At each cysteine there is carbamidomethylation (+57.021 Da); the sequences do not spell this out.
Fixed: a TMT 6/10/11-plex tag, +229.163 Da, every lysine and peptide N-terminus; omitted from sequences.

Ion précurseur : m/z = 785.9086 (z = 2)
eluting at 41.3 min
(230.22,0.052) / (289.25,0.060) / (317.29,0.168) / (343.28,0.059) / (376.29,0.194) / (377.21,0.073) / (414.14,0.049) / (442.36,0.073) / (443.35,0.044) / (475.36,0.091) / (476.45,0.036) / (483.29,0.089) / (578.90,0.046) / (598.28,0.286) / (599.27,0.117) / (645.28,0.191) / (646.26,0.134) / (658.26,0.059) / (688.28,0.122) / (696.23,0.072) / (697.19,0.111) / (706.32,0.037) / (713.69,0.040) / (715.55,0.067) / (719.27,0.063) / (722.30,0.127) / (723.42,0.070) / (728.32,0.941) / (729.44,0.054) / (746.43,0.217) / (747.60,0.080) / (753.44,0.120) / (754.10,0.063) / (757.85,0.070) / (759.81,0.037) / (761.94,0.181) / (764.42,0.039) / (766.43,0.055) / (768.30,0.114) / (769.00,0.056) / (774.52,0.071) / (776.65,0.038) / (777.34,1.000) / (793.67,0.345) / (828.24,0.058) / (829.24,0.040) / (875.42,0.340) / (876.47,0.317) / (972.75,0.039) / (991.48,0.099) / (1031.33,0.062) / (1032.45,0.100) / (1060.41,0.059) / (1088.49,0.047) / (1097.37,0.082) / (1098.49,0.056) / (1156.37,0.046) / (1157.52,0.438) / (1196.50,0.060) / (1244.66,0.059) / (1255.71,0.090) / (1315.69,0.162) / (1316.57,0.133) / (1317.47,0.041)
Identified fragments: y1 +K 376.29; y2 +V 475.36; y4 +GL 645.28; y5 +E 774.52; y6 +T 875.42; y8 +S[Phospho]D 1157.52; b1 +S 317.29; b2 +P 414.14; b4 +S[Phospho]D 696.23; y9-98^2 578.90; b3-98 483.29; b4-98 598.28; b6-98 828.24; b9-98 1097.37; a1 289.25; precursor-18^2 777.34; y2+i 476.45; b4-98+i 599.27; b9-98+i 1098.49
Best hit: SPS[Phospho]DTEGLVK
How sure: 0.80
Not ruled out: S[Phospho]PSDTEGLVK (0.15)
The site of the modification is ambiguous.
From protein: Myelin protein zero-like protein 1 (MPZL1, O95297); Protein positions: 219-228; Species: Homo sapiens; Observed mass: 1569.803 Da

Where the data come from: Sample species: Homo sapiens. Experimental condition: strain: HEK293T; material: cells; extract: phosphopeptide enrichment (Fe-NTA); fraction: 4. The peptides come from proteins digested with trypsin. Tandem mass spectra were obtained on Orbitrap Fusion Lumos by means of CID fragmentation. Low-resolution MS/MS; allow 0.5 m/z on fragment masses.